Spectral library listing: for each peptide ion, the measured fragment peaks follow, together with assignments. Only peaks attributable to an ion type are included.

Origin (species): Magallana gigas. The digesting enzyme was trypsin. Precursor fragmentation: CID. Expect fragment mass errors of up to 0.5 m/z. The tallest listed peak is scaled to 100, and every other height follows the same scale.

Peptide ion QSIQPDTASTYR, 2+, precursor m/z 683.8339
311.22 1 b(3)-H2O
329.12 4 b(3)
338.30 1 y(2)
457.35 4 b(4)
519.82 3 y(9)^2
597.40 3 y(5)
651.24 2 b(6)-H2O
674.86 100 precursor-H2O^2
698.41 4 y(6)
753.35 2 b(7)-NH3
892.47 2 y(8)-H2O
910.48 82 y(8)
1038.49 10 y(9)
1151.57 4 y(10)
Assignment confidence: secure, 99%

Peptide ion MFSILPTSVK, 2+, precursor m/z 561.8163
279.12 26 b(2)
333.17 24 y(3)
552.94 100 precursor-H2O^2
644.45 38 y(6)
757.63 16 y(7)
844.53 77 y(8)
Assignment confidence: secure, 99%

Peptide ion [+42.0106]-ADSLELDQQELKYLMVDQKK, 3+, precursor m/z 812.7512
298.17 19 b(3)-H2O
411.11 23 b(4)-H2O
429.20 11 b(4)
558.18 23 b(5)
617.30 14 y(5)
671.21 12 b(6)
706.88 12 b(12)^2
748.42 31 y(6)
762.26 12 y(12)^2
788.57 33 b(13)^2
826.18 14 y(13)^2
844.73 11 b(14)^2
883.57 58 y(14)^2
910.65 13 b(15)^2
939.96 73 y(15)^2
995.72 40 y(16)-H2O^2
1004.57 100 y(16)^2
1061.38 57 y(17)^2
1284.35 22 b(11)
1285.33 11 b(11) isotope
Assignment confidence: secure, 99%

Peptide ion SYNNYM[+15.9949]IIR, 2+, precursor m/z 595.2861
175.18 6 y(1)
223.20 14 a(2)
251.07 7 b(2)
288.29 10 y(2)
401.33 10 y(3)
470.40 23 y(7)^2
479.28 5 b(4)
548.41 20 y(4)
549.43 5 y(4) isotope
586.56 100 precursor-H2O^2
642.34 7 b(5)
711.49 15 y(5)
772.33 5 b(6)-NH3
825.49 16 y(6)
885.36 7 b(7)-NH3
922.45 5 y(7)-NH3
939.48 44 y(7)
940.49 6 y(7) isotope
1015.37 12 b(8)
Assignment confidence: secure, 99%